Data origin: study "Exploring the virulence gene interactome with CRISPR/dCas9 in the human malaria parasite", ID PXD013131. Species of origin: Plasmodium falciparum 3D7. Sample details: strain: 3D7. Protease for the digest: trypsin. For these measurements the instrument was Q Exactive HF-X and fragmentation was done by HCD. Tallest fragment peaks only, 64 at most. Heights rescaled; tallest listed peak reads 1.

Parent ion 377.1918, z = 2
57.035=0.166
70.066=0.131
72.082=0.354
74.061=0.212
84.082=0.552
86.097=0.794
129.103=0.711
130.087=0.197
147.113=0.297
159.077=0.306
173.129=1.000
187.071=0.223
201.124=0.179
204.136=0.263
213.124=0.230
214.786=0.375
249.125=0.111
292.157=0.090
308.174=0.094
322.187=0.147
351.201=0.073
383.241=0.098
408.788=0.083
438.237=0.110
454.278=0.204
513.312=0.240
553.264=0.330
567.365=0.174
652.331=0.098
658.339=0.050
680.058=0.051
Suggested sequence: TVDSFGK
Match confidence: almost certain, 99%
Formula: C33H52N8O12; Error: -1.9 ppm; Explained intensity: 55%; From protein: SAP domain-containing protein, putative (PF3D7_0912500, C0H535); Position in protein: 92-98; Order not fixed by the main ion series: none
Fragment assignments:
y1: 147.113
y2: 204.136
y3: 351.201
y4: 438.237
y5: 553.264
y6: 652.331
b2: 201.124
y1-H2O: 129.103
y1-NH3: 130.087
a1: 74.061
a2: 173.129
Imm-V: 72.082
Imm-K-NH3: 84.082